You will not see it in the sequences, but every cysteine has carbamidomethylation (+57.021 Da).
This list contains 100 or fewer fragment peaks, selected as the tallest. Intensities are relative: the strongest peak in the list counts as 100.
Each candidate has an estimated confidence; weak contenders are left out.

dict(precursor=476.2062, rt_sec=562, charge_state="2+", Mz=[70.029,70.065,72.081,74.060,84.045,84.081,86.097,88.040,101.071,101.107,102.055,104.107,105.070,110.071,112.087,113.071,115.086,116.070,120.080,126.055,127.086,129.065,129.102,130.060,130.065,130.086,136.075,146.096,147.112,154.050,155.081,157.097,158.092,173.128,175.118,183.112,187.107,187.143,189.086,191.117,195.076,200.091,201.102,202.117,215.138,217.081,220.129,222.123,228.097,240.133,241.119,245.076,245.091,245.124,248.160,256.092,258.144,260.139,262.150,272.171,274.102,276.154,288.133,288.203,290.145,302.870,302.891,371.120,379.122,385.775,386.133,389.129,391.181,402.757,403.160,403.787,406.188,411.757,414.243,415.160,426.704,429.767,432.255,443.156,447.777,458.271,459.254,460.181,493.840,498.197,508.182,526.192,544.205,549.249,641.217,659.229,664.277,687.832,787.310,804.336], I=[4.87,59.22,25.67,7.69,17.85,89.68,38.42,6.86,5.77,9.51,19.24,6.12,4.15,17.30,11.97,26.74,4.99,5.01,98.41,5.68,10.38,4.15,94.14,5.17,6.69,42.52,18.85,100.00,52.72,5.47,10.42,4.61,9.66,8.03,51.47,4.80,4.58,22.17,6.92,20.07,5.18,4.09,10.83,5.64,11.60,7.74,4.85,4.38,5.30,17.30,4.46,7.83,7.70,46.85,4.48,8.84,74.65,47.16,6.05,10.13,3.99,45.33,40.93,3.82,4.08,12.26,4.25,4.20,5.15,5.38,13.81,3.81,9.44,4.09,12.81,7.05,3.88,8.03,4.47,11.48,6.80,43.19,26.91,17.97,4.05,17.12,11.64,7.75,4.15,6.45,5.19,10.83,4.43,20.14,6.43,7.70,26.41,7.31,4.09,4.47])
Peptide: (+26.02)-FNDGTDEK
Confidence: low, 50%
Fragment assignments: imm(T) = 74.06 | imm(E-18) = 84.05 | imm(K-17) = 84.08 | imm(D) = 88.04 | imm(K) = 101.11 | imm(E) = 102.06 | imm(F) = 120.08 | y1-18 = 129.10 | y1-17 = 130.09 | a1 = 146.10 | y1 = 147.11 | internal-DGT-18 = 256.09 | y2-18 = 258.14 | a2 = 260.14 | internal-DGT = 274.10 | y2 = 276.15 | b2 = 288.13 | b3-17 = 386.13 | internal-DGTD = 389.13 | y3 = 391.18 | b3 = 403.16 | b4-17 = 443.16 | b4 = 460.18 | b5-17 = 544.21 | y5 = 549.25 | b6-17 = 659.23 | y6 = 664.28

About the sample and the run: Biological source: Mus musculus. The sample: genotype: wild type; treatment: IgG control pull-down. The peptides result from digestion with trypsin. How were the spectra acquired? On Q Exactive, using HCD.